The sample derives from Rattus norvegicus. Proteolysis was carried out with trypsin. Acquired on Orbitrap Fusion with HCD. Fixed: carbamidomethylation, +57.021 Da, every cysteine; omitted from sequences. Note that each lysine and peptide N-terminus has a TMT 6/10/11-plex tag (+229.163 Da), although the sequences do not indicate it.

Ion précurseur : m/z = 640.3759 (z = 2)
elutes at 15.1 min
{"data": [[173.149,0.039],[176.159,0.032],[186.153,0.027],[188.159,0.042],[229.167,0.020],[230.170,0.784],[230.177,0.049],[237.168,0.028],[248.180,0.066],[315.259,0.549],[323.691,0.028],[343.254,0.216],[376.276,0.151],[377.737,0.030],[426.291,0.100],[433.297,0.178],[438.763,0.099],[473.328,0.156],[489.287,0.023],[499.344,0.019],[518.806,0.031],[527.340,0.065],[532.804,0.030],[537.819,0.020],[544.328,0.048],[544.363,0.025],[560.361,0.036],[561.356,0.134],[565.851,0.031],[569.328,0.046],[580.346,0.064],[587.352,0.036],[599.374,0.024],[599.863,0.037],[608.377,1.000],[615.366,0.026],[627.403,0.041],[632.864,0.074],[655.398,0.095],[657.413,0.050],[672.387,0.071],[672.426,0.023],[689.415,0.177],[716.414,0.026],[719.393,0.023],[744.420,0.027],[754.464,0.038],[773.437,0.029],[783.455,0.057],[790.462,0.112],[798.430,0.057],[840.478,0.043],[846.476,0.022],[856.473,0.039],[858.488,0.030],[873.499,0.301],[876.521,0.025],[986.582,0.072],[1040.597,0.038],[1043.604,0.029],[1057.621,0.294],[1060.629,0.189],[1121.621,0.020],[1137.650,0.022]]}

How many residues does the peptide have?
7 residues long.

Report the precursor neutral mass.
1278.737 Da, calculated as (m/z − 1.00728) × 2.

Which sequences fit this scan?
1) IM(ox)TQQGK	very strong

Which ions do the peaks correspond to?
376.276 (y1), 433.297 (y2), 561.356 (y3), 689.415 (y4), 790.462 (y5), 343.254 (b1), 719.393 (b4), 544.328 (y3-NH3), 672.387 (y4-NH3), 773.437 (y5-NH3), 873.499 (y6-CH4SO), 426.291 (b2-CH4SO), 527.340 (b3-CH4SO), 655.398 (b4-CH4SO), 783.455 (b5-CH4SO), 840.478 (b6-CH4SO), 315.259 (a1), 608.377 (precursor-CH4SO++), 230.170 (intact tag)
Another precursor seems to contribute: SKSDTSTPPSPK [z=3] - 473.328 (y2), 560.361 (y3), 657.413 (y4), 754.464 (y5), 876.521 (b4)